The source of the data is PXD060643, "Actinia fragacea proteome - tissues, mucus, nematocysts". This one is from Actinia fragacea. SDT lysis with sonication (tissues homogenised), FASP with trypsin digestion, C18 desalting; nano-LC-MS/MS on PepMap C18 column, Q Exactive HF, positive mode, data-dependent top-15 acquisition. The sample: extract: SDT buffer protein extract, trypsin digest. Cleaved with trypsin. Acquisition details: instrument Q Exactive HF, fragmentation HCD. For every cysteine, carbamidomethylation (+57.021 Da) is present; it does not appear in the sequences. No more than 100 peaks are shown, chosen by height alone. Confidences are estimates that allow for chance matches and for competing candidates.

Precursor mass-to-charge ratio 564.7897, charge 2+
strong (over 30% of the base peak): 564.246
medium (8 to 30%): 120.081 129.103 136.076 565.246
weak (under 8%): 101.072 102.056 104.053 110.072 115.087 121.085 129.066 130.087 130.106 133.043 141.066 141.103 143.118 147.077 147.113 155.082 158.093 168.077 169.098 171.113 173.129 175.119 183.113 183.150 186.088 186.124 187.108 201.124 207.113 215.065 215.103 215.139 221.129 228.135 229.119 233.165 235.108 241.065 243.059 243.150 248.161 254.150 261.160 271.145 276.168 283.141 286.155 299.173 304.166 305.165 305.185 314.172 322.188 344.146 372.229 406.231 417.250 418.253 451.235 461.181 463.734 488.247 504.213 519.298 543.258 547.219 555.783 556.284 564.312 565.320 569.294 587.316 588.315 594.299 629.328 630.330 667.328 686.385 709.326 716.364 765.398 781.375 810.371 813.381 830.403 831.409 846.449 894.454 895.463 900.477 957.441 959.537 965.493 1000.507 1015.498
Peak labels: 101.072 -> a1+ | 120.081 -> immonium F | 121.085 -> immonium F M+1 | 129.103 -> y1-H2O+ | 130.087 -> y1-NH3+ | 130.106 -> y1-H2O+ M+1 | 136.076 -> immonium Y | 147.113 -> y1+ | 158.093 -> a2+ | 168.077 -> b2-H2O+ | 186.088 -> b2+ | 248.161 -> y2+ | 299.173 -> b3+ | 305.185 -> y3+ | 406.231 -> y4+ | 463.734 -> y8-NH3++ | 543.258 -> b5-NH3+ | 555.783 -> parent-H2O++ | 556.284 -> parent-H2O++ M+1 | 569.294 -> y5+ | 716.364 -> y6+ | 813.381 -> y7-NH3+ | 830.403 -> y7+ | 831.409 -> y7+ M+1 | 1000.507 -> y9+
Assignment: QGINFYTGTK, confident
Calculated mass: 1127.5611 Da; Precursor error: +3.3 ppm; Bonds covered: 9 of 9; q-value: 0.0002; Protein: methylmalonate-semialdehyde dehydrogenase (CoA acylating) (LOC116297478, A0A6P8IA40); Position in protein: 491-500; Neutral mass: 1127.565 Da